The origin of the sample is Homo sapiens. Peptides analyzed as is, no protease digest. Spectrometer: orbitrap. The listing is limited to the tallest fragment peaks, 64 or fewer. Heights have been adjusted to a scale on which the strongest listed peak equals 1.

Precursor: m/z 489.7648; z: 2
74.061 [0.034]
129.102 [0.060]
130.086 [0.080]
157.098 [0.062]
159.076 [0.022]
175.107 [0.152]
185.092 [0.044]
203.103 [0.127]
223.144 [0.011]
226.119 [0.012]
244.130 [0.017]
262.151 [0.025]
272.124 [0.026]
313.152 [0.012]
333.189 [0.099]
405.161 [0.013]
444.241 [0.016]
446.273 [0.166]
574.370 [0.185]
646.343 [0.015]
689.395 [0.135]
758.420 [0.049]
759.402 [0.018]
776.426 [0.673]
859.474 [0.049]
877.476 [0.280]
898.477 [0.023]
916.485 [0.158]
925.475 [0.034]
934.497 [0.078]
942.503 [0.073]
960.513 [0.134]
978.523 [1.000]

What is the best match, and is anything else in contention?
TTSDKLASR
Estimated confidence: 99%

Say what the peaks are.
a1 74.061, internal-AS 159.076, a2 175.107, b2-H2O 185.092, b2 203.103, internal-DK 244.130, y2 262.151, b3-H2O 272.124, y3 333.189, b4 405.161, y4 446.273, y5 574.370, b6 646.343, y6 689.395, y7-H2O 758.420, y7-NH3 759.402, y7 776.426, y8 877.476, precursor 978.523

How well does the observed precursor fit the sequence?
Against the calculated m/z of 489.7644, the error is +0.9 ppm.

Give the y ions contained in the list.
y2, y3, y4, y5, y6, y7 and y8.

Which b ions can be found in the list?
b2, b4 and b6.